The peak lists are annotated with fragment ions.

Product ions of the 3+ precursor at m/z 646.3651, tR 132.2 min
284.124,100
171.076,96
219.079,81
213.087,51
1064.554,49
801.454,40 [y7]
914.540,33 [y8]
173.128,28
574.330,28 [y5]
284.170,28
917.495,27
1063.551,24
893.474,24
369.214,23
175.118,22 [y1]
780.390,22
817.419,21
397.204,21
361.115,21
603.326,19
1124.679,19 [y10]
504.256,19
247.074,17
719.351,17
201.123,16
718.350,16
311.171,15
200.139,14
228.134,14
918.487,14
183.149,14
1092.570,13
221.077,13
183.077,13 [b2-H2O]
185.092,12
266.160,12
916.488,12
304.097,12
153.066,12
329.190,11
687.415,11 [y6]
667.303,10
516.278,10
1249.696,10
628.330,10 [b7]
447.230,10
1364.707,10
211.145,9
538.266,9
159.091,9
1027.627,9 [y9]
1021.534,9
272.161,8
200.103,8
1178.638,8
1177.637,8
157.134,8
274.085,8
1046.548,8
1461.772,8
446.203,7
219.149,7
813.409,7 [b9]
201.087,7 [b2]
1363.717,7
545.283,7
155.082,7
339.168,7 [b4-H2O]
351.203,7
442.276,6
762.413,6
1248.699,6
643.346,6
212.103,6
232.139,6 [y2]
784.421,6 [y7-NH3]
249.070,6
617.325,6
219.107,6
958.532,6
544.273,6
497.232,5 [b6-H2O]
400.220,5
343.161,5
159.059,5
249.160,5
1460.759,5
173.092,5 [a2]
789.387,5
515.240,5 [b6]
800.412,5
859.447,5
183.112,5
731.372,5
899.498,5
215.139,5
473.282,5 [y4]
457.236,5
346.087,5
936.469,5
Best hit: EAGVSAIANPLINITLQGR
Chance of being right: 99%
Formula: C84H145N25O27 | Precursor mass error: -0.4 ppm | Matched intensity: 16% | Backbone bonds with an ion: 12 of 18 | Neutral mass: 1936.073 Da
Probably co-isolated: DMGGIPDAIFVVDVGYHK/3 at m/z 644.99, with 247.07: b2, 284.17: y2, 304.10: b3, 361.12: b4, 504.26: y4, 603.33: y5, 718.35: y6, 817.42: y7, 916.49: y8, 1063.55: y9

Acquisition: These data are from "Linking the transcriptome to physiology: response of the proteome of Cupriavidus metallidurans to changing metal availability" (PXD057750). The sample was prepared from Cupriavidus metallidurans CH34. Recorded for this sample: medium: Tris-buffered mineral salt medium with sodium gluconate. Proteins were subjected to digestion with trypsin. These are HCD spectra acquired on Orbitrap Exploris 480.